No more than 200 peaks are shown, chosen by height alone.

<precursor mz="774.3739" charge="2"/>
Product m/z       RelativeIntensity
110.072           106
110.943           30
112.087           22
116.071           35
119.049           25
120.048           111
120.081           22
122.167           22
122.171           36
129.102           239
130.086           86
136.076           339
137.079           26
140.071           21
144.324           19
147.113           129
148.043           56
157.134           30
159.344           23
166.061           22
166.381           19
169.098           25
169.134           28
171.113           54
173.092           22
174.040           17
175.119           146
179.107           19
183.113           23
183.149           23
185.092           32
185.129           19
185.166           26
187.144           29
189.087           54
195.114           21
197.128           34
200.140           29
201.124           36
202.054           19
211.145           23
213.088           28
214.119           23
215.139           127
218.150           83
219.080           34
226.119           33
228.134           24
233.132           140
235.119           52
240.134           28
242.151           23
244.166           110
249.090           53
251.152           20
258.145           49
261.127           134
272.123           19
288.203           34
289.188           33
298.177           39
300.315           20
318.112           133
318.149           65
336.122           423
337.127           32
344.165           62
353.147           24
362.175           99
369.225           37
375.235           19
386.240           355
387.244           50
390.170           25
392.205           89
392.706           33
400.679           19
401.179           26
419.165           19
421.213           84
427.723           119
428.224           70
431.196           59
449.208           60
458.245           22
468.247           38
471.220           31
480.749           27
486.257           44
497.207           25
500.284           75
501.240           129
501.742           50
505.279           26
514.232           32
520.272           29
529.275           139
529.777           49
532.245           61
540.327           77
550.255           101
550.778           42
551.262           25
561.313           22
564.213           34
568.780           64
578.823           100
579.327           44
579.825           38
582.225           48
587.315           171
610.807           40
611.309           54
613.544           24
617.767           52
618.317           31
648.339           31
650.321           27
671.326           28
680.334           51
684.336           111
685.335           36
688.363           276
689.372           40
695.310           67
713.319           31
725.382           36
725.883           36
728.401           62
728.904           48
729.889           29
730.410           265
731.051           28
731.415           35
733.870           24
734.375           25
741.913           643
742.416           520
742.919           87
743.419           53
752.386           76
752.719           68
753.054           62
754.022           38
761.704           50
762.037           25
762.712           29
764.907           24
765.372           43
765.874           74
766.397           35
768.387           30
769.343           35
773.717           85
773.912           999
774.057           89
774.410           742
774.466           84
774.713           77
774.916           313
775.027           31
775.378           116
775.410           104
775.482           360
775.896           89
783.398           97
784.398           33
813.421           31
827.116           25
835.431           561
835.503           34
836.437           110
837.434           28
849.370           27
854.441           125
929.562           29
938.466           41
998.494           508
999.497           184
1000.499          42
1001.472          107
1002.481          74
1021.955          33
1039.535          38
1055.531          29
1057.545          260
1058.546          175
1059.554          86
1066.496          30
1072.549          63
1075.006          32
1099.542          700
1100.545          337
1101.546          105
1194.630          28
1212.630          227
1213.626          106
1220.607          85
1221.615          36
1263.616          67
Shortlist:
1) STM(+15.99)ITYFTSNPAAK | 0.99
Modifications: oxidation on M3
Chemical formula: C68H106N16O23S
Calculated mass: 1546.7337 Da
Mass error: -0.3 ppm
Bond coverage: 12 of 13
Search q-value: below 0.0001
Protein match: Presenilins-associated rhomboid-like protein, mitochondrial (rho-7, A1Z8R8)
Protein's organism: Drosophila melanogaster
Interpreted peaks: y1 at 147.113, y2 at 218.150, y3 at 289.188, y4 at 386.240, y5 at 500.284, y6 at 587.315, y7 at 688.363, y8 at 835.431, y9 at 998.494, y10 at 1099.542, y11 at 1212.630, y12(2+) at 680.334, b2 at 189.087, b3 at 336.122, b4 at 449.208, b5 at 550.255, b6 at 713.319, y1-H2O at 129.102, y1-NH3 at 130.086, y2-H2O at 200.140, y2-NH3 at 201.124, y12-CH4SO(2+) at 648.339, b3-CH4SO at 272.123, b3-H2O at 318.112, b4-H2O at 431.196, b5-CH4SO at 486.257, b5-H2O at 532.245, b6-H2O at 695.310, a4 at 421.213, precursor-H2O(2+) at 765.372, int PA at 169.098, int IT-CO at 187.144, int IT-H2O at 197.128, int IT at 215.139, int M(+15.99)I-CO at 233.132, int PAA at 240.134, int TM(+15.99) at 249.090, int M(+15.99)I at 261.127, int TM(+15.99)I-H2O at 344.165, int TM(+15.99)I at 362.175, Imm-F at 120.081, Imm-Y at 136.076, Imm-Y iso1 at 137.079, b3 iso1 at 337.127, y4 iso1 at 387.244, b5 iso1 at 551.262, y7 iso1 at 689.372, precursor-H2O(2+) iso1 at 765.874, y8 iso1 at 836.437, y8 iso2 at 837.434, y9 iso1 at 999.497, y9 iso2 at 1000.499, y11 iso1 at 1213.626
Probably mixed in: RDEPSVVAM(+15.99)VYPFTGDHKQK, charge 3, m/z 774.05; its peaks: b3 at 401.179, y4 at 540.327, b6 at 684.336, b7 at 783.398, y7 at 813.421, b8 at 854.441, b9 at 1001.472, y9 at 1057.545, b10 at 1100.545, y10 at 1220.607

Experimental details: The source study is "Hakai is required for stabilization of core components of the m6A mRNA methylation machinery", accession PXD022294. Sample source (organism): Drosophila melanogaster. Experimental condition: strain: S2R+; material: cells; genotype: control knockdown (lacZ dsRNA). The peptides result from digestion with trypsin. The spectra come from Q Exactive Plus, and fragmentation was by HCD.